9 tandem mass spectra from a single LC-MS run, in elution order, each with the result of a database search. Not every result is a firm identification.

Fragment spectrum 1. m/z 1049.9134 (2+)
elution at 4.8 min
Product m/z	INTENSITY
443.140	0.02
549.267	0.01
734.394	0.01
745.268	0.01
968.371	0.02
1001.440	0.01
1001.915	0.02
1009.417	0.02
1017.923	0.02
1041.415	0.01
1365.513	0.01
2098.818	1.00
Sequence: KM[Oxidation]S[Phospho]GGSTMSSGGGNTNNSNSK, probability 0.30; or KM[Oxidation]SGGS[Phospho]TMSSGGGNTNNSNSK, probability 0.10; or KM[Oxidation]SGGST[Phospho]MSSGGGNTNNSNSK, probability 0.05
The doubt is over which residue is modified.
Annotation, taking the likeliest candidate: b3 = 443.140 | y5 = 549.267 | b7 = 745.268 | b11-H3PO4 = 1009.417 | precursor-NH3++ = 1041.415 | precursor = 2098.818

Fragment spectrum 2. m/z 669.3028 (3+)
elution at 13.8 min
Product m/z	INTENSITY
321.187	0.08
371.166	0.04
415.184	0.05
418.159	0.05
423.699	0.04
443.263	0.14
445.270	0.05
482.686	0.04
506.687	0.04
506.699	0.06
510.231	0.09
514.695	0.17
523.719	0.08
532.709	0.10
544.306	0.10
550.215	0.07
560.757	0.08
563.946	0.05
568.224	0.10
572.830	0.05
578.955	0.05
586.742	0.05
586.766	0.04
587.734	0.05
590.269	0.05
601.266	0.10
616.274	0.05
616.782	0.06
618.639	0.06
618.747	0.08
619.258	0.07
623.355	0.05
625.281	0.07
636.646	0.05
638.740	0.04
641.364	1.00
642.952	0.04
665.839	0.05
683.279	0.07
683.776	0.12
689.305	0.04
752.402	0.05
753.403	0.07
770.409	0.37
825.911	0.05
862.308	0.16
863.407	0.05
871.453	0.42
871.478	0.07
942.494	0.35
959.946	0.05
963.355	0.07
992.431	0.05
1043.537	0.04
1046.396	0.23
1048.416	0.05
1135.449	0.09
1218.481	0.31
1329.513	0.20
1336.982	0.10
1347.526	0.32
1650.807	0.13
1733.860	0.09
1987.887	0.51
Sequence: SST[Phospho]PSHGQTTATEPTPAQK, probability 0.50; or SS[Phospho]TPSHGQTTATEPTPAQK, probability 0.25; or S[Phospho]STPSHGQTTATEPTPAQK, probability 0.20
The doubt is over which residue is modified.
Source protein: B-cell CLL/lymphoma 9 protein (BCL9, O00512)
Residues: 153-171
Annotation, taking the likeliest candidate: y6++ = 321.187 | y4 = 443.263 | b10++ = 532.709 | y5 = 544.306 | b11++ = 568.224 | b12++ = 618.747 | y6-H2O = 623.355 | precursor-H3PO4+++ = 636.646 | y6 = 641.364 | b13++ = 683.279 | y7-H2O = 752.402 | y7 = 770.409 | y16++ = 825.911 | b8 = 862.308 | y8 = 871.453 | y9 = 942.494 | y18++ = 959.946 | b9 = 963.355 | y10 = 1043.537 | b10-H2O = 1046.396 | b11 = 1135.449 | b12-H2O = 1218.481 | b13-H2O = 1347.526 | y16 = 1650.807 | y17-H3PO4 = 1733.860

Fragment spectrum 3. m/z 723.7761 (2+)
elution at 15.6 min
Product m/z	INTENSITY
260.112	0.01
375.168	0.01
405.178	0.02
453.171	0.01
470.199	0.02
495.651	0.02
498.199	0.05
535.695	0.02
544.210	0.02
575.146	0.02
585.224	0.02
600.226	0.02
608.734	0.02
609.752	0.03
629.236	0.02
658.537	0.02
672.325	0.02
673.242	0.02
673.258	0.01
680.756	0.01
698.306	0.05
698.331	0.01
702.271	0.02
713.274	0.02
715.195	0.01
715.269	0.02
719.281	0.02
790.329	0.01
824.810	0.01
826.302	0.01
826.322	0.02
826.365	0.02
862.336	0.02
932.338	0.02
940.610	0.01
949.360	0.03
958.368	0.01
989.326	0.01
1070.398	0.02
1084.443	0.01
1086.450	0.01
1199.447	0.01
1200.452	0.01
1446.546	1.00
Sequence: SSDAHSSWY[Phospho]NGR, probability 0.50; or SSDAHSS[Phospho]WYNGR, probability 0.05
The doubt is over which residue is modified.
Annotation, taking the likeliest candidate: a5 = 470.199 | b5 = 498.199 | b6 = 585.224 | precursor-NH3++ = 715.269 | y6 = 862.336 | y7-NH3 = 932.338 | y7 = 949.360 | precursor = 1446.546

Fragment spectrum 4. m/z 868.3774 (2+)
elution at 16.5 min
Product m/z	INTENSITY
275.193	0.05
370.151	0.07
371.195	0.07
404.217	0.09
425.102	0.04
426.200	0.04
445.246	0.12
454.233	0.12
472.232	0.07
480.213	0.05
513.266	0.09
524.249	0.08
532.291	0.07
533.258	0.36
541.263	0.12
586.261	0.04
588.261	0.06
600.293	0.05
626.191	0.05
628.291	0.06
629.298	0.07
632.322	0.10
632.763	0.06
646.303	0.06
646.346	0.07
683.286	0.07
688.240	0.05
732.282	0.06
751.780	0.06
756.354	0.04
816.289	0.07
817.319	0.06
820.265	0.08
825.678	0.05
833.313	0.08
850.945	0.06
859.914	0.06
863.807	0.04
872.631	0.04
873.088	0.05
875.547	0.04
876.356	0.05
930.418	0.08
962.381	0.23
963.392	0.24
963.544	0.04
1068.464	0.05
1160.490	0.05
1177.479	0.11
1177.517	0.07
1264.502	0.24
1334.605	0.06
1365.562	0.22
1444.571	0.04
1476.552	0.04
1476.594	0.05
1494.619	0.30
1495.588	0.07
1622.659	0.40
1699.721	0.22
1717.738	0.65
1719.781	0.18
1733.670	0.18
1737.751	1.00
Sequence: LQETSSQSY[Phospho]VEEQK, probability 0.98
PTMs: phosphorylation on Y9
Error: +3.1 ppm
Matched intensity: 41%
Source protein: Protein KRI1 homolog (KRI1, Q8N9T8)
Residues: 145-158
Annotation: b3 = 371.195 | y3 = 404.217 | b4-H2O = 454.233 | b4 = 472.232 | y4 = 533.258 | b5-H2O = 541.263 | b6-H2O = 628.291 | y5 = 632.322 | y10++ = 632.763 | b6 = 646.303 | y11++ = 683.286 | b7-H2O = 756.354 | y7 = 962.381 | y7 iso1 = 963.392 | y9 = 1177.479 | y10 = 1264.502 | y11 = 1365.562 | b12-NH3 = 1444.571 | y12-H2O = 1476.594 | y12 = 1494.619 | y13 = 1622.659

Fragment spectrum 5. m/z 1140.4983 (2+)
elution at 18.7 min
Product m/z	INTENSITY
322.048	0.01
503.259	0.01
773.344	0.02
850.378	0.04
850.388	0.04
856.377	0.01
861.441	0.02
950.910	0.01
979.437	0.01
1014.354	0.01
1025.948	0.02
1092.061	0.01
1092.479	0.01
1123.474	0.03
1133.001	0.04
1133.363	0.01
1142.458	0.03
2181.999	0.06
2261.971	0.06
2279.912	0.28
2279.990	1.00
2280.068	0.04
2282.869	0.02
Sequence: ETAQNTQTGNQQEPS[Phospho]PNLSR, probability 0.55
Annotation: b7 = 773.344 | y7 = 850.378 | b8-H2O = 856.377 | y8 = 979.437 | precursor = 2279.990

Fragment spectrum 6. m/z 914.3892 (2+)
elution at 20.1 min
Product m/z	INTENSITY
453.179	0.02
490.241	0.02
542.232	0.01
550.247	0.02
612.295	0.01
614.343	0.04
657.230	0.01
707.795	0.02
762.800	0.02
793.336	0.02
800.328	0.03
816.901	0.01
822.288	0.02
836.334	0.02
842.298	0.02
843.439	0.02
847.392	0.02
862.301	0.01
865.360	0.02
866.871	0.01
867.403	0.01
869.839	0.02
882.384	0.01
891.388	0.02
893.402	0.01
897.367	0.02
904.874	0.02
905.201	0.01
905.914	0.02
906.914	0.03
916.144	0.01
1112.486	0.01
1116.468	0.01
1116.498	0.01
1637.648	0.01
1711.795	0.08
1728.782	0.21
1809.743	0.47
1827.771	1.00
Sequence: QNTAWDTETS[Phospho]PRGER, probability 0.80; or QNTAWDTET[Phospho]SPRGER, probability 0.05
The doubt is over which residue is modified.
Source protein: Trinucleotide repeat-containing gene 6A protein (TNRC6A, Q8NDV7)
Residues: 730-744
Annotation, taking the likeliest candidate: y5 = 614.343 | b13++ = 762.800 | y13++ = 793.336 | b7-NH3 = 800.328 | y7-NH3 = 865.360 | y7 = 882.384 | y9 = 1112.486 | b10-H3PO4 = 1116.468 | precursor = 1827.771

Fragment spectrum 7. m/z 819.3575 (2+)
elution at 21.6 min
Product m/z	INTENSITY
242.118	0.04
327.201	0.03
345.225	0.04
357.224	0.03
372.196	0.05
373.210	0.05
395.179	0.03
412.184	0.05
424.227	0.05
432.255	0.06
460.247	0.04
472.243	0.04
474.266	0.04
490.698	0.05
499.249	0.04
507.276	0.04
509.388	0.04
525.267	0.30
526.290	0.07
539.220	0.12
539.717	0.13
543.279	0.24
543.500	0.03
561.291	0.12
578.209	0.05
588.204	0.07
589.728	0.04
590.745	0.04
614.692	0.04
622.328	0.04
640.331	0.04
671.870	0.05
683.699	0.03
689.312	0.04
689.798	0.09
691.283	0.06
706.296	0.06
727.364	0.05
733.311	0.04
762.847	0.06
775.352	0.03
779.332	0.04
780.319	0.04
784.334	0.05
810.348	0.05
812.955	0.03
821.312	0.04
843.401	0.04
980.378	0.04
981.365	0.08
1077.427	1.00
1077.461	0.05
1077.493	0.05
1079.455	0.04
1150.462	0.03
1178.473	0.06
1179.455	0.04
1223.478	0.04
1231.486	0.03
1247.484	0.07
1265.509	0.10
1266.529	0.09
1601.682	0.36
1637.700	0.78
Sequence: ATSISTPSDSY[Phospho]SSVR, probability 0.95
PTMs: phosphorylation on Y11
Error: +1.4 ppm
Matched intensity: 42%
Source protein: Centrosomal protein of 192 kDa (CEP192, Q8TEP8)
Residues: 897-911
Annotation: b3-H2O = 242.118 | b4 = 373.210 | b5 = 460.247 | y8++ = 490.698 | y9++ = 539.220 | y9++ iso1 = 539.717 | b6-H2O = 543.279 | b6 = 561.291 | b7-H2O = 640.331 | y12++ = 689.798 | y5 = 691.283 | b8-H2O = 727.364 | y13++ = 733.311 | precursor-H2O++ = 810.348 | y8 = 980.378 | y9 = 1077.427 | y10 = 1178.473 | y11-H2O = 1247.484 | y11 = 1265.509

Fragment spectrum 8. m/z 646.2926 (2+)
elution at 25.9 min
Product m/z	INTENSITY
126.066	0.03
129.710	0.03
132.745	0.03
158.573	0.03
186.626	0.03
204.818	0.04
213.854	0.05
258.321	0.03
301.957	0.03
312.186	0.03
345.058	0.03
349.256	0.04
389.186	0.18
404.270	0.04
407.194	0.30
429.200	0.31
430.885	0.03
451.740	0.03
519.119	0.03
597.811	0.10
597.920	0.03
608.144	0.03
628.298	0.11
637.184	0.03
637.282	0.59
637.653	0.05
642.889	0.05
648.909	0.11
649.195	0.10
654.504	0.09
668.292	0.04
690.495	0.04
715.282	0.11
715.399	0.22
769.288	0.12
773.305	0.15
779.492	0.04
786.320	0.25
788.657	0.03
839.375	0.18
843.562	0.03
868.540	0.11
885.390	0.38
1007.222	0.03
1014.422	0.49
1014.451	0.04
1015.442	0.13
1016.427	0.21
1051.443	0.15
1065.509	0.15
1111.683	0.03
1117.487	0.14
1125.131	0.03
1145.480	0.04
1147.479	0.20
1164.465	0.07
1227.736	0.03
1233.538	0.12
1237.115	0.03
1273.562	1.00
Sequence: RSDLY[Phospho]AVEMK, probability 0.85
PTMs: phosphorylation on Y5
Error: +2.1 ppm
Matched intensity: 34%
Source protein: Omega-amidase NIT2 (NIT2, Q9NQR4)
Residues: 265-274
Annotation: y3-H2O = 389.186 | y3 = 407.194 | precursor-H2O++ = 637.282 | b5 = 715.282 | b6-NH3 = 769.288 | b6 = 786.320 | b7 = 885.390 | b8 = 1014.422 | b9 = 1145.480

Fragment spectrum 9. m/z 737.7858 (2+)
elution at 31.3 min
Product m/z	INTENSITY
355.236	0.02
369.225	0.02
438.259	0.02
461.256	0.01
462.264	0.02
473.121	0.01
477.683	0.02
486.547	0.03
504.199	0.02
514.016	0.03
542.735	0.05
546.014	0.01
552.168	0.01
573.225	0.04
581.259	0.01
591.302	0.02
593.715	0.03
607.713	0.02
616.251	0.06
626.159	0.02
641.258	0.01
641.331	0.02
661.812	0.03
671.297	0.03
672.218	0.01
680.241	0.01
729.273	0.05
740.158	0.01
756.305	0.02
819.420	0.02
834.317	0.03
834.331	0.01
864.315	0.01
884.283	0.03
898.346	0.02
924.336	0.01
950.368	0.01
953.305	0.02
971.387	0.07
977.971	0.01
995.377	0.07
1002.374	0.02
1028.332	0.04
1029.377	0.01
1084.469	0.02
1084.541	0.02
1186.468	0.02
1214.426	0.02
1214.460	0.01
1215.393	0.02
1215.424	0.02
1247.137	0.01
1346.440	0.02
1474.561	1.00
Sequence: Y[Phospho]FIHY[Phospho]SGWNK, probability 0.99
PTMs: phosphorylation on Y1 and phosphorylation on Y5
Error: +3.4 ppm
Matched intensity: 64%
Source protein: Mortality factor 4-like protein 1 (MORF4L1, Q9UBU8)
Residues: 42-51
Annotation: y7-NH3++ = 477.683 | b3 = 504.199 | y8++ = 542.735 | y5 = 591.302 | b8++ = 607.713 | b4 = 641.258 | precursor-NH3++ = 729.273 | y6 = 834.317 | b5 = 884.283 | b6-H2O = 953.305 | y7 = 971.387 | b7 = 1028.332 | y8 = 1084.469 | b8 = 1214.426 | b8 iso1 = 1215.424 | precursor = 1474.561

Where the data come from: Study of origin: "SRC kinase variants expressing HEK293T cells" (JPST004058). The origin of the sample is Homo sapiens. Conditions of this sample: strain: HEK293T; material: cell lysate; extract: TiO2 phosphopeptide enrichment. Digestion was done with trypsin.